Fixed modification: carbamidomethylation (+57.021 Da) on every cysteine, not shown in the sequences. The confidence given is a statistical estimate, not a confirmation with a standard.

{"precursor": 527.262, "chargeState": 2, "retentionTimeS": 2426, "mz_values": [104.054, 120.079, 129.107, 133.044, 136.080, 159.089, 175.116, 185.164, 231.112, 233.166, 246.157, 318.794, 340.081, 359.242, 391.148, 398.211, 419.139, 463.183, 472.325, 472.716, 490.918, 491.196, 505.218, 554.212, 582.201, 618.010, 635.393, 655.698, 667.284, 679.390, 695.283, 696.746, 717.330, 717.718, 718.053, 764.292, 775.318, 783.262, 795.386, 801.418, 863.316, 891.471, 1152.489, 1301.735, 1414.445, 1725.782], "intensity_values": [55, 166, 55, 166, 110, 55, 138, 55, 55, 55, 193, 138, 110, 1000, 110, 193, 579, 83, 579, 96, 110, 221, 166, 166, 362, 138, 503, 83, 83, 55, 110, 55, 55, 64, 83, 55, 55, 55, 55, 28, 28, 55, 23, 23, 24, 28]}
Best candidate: (pyro)-QFCYILAR (confidence 50%); alternatively (pyro)-QFCYIIAR (confidence 50%)
Interpreted peaks for the leading candidate: 175.116 is y_1 +R, 246.157 is y_2 +A, 359.242 is y_3 +L, 472.325 is y_4 +I, 635.393 is y_5 +Y, 398.211 is y_6^2+ +C, 419.139 is b_3 +(pyro)-QFC, 582.201 is b_4 +Y, 695.283 is b_5 +I, 231.112 is a_2, 391.148 is a_3, 120.079 is immonium F, 133.044 is immonium C(cam)

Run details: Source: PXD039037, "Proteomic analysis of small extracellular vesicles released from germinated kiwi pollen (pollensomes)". organism=Actinidia chinensis. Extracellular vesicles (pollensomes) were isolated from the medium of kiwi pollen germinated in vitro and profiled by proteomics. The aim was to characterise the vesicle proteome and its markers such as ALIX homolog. Recorded for this sample: material: extracellular vesicles from pollen; treatment: germinated pollen; medium: germination medium (10% sucrose, boric acid, calcium nitrate). Digestion enzyme: trypsin. The data come from TripleTOF 6600.